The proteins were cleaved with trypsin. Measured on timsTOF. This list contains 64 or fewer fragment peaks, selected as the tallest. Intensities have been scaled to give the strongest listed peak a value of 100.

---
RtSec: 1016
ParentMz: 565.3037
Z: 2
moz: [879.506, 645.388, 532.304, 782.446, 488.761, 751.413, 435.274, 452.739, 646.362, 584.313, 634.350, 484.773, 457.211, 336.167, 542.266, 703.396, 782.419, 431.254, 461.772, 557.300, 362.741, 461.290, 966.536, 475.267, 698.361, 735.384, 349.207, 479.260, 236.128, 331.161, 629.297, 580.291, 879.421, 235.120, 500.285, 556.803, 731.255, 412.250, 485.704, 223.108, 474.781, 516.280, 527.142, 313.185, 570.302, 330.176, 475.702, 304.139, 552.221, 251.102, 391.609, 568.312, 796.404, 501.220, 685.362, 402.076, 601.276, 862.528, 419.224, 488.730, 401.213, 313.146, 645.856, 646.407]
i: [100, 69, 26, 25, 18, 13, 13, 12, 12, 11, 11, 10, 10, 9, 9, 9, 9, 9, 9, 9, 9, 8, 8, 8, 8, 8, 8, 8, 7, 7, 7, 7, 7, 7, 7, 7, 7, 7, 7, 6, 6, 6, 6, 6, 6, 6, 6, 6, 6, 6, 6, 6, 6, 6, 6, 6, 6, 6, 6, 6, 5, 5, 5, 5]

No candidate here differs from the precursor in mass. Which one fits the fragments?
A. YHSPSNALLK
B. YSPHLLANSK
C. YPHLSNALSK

B, sequence YSPHLLANSK. In terms of matched b and y ions, the counts are 2 for A, 8 for B and 2 for C.

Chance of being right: 0.99
Ions assigned: 223.108 [a2+] | 235.120 [internal PH] | 251.102 [b2+] | 330.176 [y3-H2O+] | 331.161 [y3-NH3+] | 401.213 [y4-H2O+] | 419.224 [y4+] | 431.254 [y8-H2O++] | 435.274 [internal HLLA] | 532.304 [y5+] | 580.291 [b5-H2O+] | 645.388 [y6+] | 646.362 [internal PHLLAN] | 782.419 [b7+] | 782.446 [y7+] | 879.421 [b8-NH3+] | 879.506 [y8+] | 966.536 [y9+]